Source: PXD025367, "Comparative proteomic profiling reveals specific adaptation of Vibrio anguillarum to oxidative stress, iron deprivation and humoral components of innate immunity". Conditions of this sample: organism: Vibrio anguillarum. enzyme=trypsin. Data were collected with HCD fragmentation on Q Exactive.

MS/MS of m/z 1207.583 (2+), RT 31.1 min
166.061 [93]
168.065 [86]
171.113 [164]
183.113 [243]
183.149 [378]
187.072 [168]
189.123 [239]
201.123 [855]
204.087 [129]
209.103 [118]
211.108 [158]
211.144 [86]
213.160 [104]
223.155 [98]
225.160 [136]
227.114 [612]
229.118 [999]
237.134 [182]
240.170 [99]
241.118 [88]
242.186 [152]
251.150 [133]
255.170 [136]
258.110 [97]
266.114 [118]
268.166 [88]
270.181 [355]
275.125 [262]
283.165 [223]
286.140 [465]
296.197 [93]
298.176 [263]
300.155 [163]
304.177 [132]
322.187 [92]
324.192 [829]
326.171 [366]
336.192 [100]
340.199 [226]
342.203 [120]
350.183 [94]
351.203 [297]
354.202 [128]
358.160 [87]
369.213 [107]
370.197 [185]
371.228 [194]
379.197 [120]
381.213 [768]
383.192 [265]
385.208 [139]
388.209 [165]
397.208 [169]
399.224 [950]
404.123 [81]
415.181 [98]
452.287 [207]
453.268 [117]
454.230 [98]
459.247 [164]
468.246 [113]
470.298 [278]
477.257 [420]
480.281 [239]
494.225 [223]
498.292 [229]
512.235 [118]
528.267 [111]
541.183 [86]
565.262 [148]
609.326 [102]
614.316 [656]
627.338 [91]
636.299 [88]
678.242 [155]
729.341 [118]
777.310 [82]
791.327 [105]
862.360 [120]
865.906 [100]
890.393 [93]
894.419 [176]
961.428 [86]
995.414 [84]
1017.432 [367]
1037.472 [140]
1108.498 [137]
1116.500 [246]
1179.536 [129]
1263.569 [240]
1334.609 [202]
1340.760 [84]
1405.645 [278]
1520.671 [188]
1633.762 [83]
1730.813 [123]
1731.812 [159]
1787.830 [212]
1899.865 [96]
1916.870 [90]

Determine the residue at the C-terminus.
Residue: histidine (H).

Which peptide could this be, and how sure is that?
- EVLGVEGPIDAAFVC[Carbamidomethyl]QDHHIAH (firm, 99%)

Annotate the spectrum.
171.11 is internal-LG, 183.15 is internal-PI-CO, 187.07 is internal-EG, 201.12 is a2, 209.10 is y2-H2O, 211.11 is b2-H2O, 211.14 is internal-PI, 213.16 is internal-VL, 223.16 is internal-HI-CO, 227.11 is y2, 229.12 is b2, 251.15 is internal-HI, 258.11 is internal-DAA, 268.17 is internal-GPI, 270.18 is internal-VLG, 275.13 is internal-HH, 286.14 is internal-GVE, 300.16 is internal-IDA, 322.19 is y3-H2O, 324.19 is b3-H2O, 326.17 is internal-PID, 340.20 is y3, 342.20 is b3, 371.23 is a4, 381.21 is b4-H2O, 383.19 is internal-VEGP, 388.21 is internal-HHI, 397.21 is internal-EGPI, 399.22 is b4, 404.12 is internal-C[Carbamidomethyl]QD, 459.25 is y4-H2O, 468.25 is internal-PIDAA, 470.30 is a5, 477.26 is y4, 480.28 is b5-H2O, 498.29 is b5, 541.18 is internal-C[Carbamidomethyl]QDH, 609.33 is b6-H2O, 614.32 is y5, 627.34 is b6, 729.34 is y6, 865.91 is y15^2, 894.42 is y16^2, 1017.43 is y8, 1116.50 is y9, 1263.57 is y10, 1334.61 is y11, 1405.65 is y12, 1520.67 is y13, 1633.76 is y14, 1730.81 is y15, 1731.81 is y15 isotope, 1787.83 is y16, 1916.87 is y17

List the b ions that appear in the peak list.
b2, b3, b4, b5 and b6.

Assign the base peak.
The peak at m/z 229.118 is b2: the first 2 residues (EV), charge 1+.

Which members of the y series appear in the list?
y2, y3, y4, y5, y6, y8, y9, y10, y11, y12, y13, y14, y15, y16 and y17.